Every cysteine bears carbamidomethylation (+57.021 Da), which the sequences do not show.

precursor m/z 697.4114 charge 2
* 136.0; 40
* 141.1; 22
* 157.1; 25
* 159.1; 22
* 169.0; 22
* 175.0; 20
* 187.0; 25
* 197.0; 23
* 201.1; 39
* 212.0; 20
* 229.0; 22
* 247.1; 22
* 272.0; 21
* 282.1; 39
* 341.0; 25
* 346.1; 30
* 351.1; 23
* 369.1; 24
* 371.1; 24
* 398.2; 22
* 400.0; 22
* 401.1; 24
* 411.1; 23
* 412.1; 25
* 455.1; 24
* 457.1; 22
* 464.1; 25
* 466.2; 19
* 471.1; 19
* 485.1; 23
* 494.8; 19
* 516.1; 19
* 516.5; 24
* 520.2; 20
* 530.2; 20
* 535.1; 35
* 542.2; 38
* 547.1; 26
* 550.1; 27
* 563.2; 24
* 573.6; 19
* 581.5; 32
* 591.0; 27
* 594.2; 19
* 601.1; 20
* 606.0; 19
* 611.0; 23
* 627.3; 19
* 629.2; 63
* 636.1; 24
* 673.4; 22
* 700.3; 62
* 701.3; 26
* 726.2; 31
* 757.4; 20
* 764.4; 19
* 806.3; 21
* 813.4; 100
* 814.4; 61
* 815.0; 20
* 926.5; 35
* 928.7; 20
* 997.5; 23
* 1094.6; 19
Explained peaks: y1 +R (175.0), y5 (516.5), y6 +I (629.2), y7 +A (700.3), y8 +L (813.4), y9 +L (926.5), y10 +A (997.5), y11 +P (1094.6), b2 +LD (229.0), b6 (581.5), y1-H2O (157.1), b3-H2O (282.1), b6-H2O (563.2), a2 (201.1), a3 (272.0), a4 (369.1), y7 M+1 (701.3), y8 M+1 (814.4)
Top candidate: LDAPALLAINVGAR (almost certain)
PTMs: none; Elemental formula: C62H108N18O18; Mass error: -0.5 ppm; Matched intensity: 38%; Backbone bonds with an ion: 9 of 13; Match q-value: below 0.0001; Organism: Trichodesmium erythraeum; Neutral mass: 1392.808 Da

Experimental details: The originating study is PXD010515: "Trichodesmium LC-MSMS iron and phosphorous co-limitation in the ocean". Species: Trichodesmium erythraeum IMS101. Experimental condition: strain: IMS101. The peptides come from proteins digested with trypsin. Note that the instrument was Orbitrap Fusion. Fragment m/z values are accurate only to about 0.5.